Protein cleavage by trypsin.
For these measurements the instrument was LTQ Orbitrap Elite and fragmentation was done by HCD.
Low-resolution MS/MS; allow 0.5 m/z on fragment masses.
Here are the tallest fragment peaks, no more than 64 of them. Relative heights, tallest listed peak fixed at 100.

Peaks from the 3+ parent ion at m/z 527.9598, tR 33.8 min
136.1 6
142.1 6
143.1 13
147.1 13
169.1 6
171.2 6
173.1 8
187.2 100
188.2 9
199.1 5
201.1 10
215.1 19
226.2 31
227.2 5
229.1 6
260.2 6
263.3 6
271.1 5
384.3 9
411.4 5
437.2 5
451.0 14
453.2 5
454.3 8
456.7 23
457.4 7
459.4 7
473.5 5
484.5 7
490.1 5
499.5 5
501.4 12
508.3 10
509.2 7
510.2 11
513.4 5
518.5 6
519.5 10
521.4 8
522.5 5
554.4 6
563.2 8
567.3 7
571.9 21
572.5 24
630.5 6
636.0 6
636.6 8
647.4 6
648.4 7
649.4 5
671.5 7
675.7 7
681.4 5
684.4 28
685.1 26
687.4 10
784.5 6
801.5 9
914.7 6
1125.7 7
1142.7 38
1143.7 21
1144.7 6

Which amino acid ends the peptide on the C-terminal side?
Lysine, K.

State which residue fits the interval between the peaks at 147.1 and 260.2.
The difference is 113.1, which corresponds to leucine or isoleucine (L/I), residue mass 113.1.

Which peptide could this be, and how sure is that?
DVPKPMLNGEGALIK (prob. 0.99)

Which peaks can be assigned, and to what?
y1 = 147.1; y2 = 260.2; y5 = 501.4; y6 = 630.5; y7 = 687.4; y8 = 801.5; y9 = 914.7; y11 = 1142.7; y11++ = 571.9; y12++ = 636.0; y13++ = 684.4; y13+++ = 456.7; b2 = 215.1; y11-NH3 = 1125.7; a2 or y3++ = 187.2; y11 M+1 = 1143.7

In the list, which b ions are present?
b2.

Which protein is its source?
Alcohol dehydrogenase GroES domain protein (Ccel_1030, B8I9D2, Ruminiclostridium cellulolyticum), residues 16 to 30.

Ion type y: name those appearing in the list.
y1, y2, y5, y6, y7, y8, y9, y11, y12 and y13.

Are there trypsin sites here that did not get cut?
Zero.